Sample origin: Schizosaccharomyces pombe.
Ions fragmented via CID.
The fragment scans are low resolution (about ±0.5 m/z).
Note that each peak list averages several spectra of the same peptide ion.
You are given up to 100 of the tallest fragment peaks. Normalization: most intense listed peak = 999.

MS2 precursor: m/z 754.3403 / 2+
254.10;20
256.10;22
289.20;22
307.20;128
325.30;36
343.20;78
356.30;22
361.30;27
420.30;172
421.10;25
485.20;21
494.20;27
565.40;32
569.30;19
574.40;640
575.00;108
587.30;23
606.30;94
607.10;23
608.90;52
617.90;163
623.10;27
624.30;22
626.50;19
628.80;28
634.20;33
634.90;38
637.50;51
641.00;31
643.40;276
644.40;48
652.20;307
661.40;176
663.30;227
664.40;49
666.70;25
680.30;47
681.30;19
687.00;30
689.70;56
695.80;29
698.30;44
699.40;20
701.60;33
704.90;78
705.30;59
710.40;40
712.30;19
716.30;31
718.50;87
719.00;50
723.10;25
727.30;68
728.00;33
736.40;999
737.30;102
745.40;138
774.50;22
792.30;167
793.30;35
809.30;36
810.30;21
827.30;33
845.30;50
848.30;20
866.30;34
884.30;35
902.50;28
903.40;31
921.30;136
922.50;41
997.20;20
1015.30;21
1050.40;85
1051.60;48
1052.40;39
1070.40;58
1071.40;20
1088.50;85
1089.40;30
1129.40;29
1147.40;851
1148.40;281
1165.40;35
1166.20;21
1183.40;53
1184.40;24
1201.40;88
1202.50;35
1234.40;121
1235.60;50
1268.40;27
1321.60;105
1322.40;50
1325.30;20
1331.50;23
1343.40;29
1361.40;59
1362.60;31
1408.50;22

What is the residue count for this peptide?
It contains 13 residues.

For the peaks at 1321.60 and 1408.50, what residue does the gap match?
The residue matching the gap of 86.90 is serine (S), residue mass 87.03.

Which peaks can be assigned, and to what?
| m/z | ion |
|---|---|
| 307.20 | y2 |
| 420.30 | y3 |
| 606.30 | y4 |
| 663.30 | y5 |
| 792.30 | y6 |
| 921.30 | y7 |
| 1050.40 | y8 |
| 1147.40 | y9 |
| 574.40 | y9++ |
| 1234.40 | y10 |
| 617.90 | y10++ |
| 1321.60 | y11 |
| 661.40 | y11++ |
| 1408.50 | y12 |
| 361.30 | b4 |
| 587.30 | b6 |
| 716.30 | b7 |
| 845.30 | b8 |
| 902.50 | b9 |
| 1088.50 | b10 |
| 1201.40 | b11 |
| 1361.40 | b12 |
| 903.40 | y7-H2O |
| 1129.40 | y9-H2O |
| 652.20 | y11-H2O++ |
| 256.10 | b3-H2O |
| 343.20 | b4-H2O |
| 569.30 | b6-H2O |
| 698.30 | b7-H2O |
| 827.30 | b8-H2O |
| 884.30 | b9-H2O |
| 1070.40 | b10-H2O |
| 1183.40 | b11-H2O |
| 745.40 | precursor-H2O++ |
| 421.10 | y3 iso1 |
| 664.40 | y5 iso1 |
| 699.40 | b7-H2O iso1 |
| 793.30 | y6 iso1 |
| 1051.60 | y8 iso1 |
| 1071.40 | b10-H2O iso1 |
| 1089.40 | b10 iso1 |
| 1148.40 | y9 iso1 |
| 1184.40 | b11-H2O iso1 |
| 1202.50 | b11 iso1 |
| 1235.60 | y10 iso1 |
| 1322.40 | y11 iso1 |
| 1362.60 | b12 iso1 |

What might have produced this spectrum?
VSSSPEEEGWIC[Carbamidomethyl]K
Certainty: 99%
Alternative assignments: -

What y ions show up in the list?
y2, y3, y4, y5, y6, y7, y8, y9, y10, y11 and y12.

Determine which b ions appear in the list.
b4, b6, b7, b8, b9, b10, b11 and b12.

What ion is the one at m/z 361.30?
m/z 361.30 is b4: the first 4 residues (VSSS), charge 1+.